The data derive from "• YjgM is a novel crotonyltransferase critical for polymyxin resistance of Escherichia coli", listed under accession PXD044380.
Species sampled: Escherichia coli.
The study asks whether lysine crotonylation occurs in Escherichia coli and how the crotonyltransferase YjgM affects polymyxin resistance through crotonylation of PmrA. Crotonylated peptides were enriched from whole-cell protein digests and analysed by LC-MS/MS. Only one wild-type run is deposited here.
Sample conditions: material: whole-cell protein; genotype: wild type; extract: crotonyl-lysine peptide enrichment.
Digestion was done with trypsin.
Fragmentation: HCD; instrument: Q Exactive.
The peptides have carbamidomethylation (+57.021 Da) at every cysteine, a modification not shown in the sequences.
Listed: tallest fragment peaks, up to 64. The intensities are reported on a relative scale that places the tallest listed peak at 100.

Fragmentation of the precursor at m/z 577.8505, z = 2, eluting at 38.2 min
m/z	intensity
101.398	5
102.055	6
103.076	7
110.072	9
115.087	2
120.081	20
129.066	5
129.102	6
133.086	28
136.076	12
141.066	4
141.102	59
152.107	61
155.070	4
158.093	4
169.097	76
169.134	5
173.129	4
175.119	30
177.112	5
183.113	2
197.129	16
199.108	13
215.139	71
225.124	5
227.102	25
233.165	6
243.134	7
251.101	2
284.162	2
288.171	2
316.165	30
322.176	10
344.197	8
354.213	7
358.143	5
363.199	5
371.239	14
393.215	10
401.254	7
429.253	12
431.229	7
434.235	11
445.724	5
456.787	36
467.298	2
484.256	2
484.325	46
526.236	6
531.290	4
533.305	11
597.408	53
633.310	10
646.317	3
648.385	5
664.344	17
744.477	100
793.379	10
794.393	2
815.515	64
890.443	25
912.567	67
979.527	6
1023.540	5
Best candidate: ELPAFIIK(+68.03)R
Match probability: 0.99
Alternatives: none in contention
Modified residues: crotonylation on K8
Formula: C56H91N13O13
Calculated mass: 1153.6859 Da
Share of listed intensity explained: 66%
Bonds covered: 7 of 8
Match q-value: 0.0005
Stretches of unproven order: E1-L2
What each peak is:
744.477 y5
169.097 internal PA
215.139 a2
912.567 y7
815.515 y6
141.102 internal PA-CO
597.408 y4
484.325 y3
456.787 y7(2+)
316.165 internal PAF
175.119 y1
120.081 immonium F
371.239 y2
429.253 internal LPAF
322.176 b3-H2O
393.215 b4-H2O
243.134 b2
354.213 y2-NH3
102.055 a1
225.124 b2-H2O
158.093 y1-NH3
467.298 y3-NH3